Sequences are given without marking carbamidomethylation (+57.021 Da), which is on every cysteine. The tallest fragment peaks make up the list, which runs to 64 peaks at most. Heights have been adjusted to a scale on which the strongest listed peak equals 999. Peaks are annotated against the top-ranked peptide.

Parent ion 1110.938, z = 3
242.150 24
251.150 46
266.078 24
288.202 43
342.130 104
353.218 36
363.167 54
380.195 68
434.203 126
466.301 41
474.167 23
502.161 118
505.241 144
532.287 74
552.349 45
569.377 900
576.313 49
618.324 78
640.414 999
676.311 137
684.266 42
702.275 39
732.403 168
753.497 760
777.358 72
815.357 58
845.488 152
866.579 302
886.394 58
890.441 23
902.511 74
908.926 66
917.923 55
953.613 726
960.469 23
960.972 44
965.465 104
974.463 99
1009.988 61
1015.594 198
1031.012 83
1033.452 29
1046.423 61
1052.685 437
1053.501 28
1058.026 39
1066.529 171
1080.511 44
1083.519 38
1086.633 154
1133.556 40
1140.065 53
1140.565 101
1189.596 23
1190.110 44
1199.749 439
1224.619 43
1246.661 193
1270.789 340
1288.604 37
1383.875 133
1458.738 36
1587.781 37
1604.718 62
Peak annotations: 288.202 y2, 569.377 y5, 640.414 y6, 753.497 y7, 866.579 y8, 953.613 y9, 1052.685 y10, 1199.749 y11, 1270.789 y12, 1383.875 y13, 251.150 b2, 380.195 b3, 576.313 b5, 732.403 b7, 845.488 b8, 902.511 b9, 1015.594 b10, 1086.633 b11, 1246.661 b12, 1458.738 b14, 1587.781 b15, 917.923 b17^2, 974.463 b18^2, 1031.012 b19^2, 1066.529 b20^2, 1140.065 b21^2, 1189.596 b22^2, 552.349 y5-NH3, 908.926 b17-H2O^2, 965.465 b18-H2O^2, 242.150 int. GIA, 342.130 int. PDE, 353.218 int. PVGV, 466.301 int. PVGVI, 502.161 int. CPDE, 702.275 int. PDECSL, 1140.565 b21^2+i
Top candidate: IHEPVGVIGIACPDECSLLAFVSLLAPAIIR (secure, 99%)
Modifications: only the fixed ones
Formula: C151H248N38O42S2
Monoisotopic mass: 3329.7880 Da
Bonds covered: 22 of 30
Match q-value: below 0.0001

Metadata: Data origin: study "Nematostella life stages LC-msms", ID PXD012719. Sampled organism(s): Nematostella vectensis. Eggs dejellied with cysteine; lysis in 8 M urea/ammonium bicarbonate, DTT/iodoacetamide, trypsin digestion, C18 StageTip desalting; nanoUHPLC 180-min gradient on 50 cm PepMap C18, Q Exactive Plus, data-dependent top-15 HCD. The digest was prepared with trypsin. Frag. method: HCD.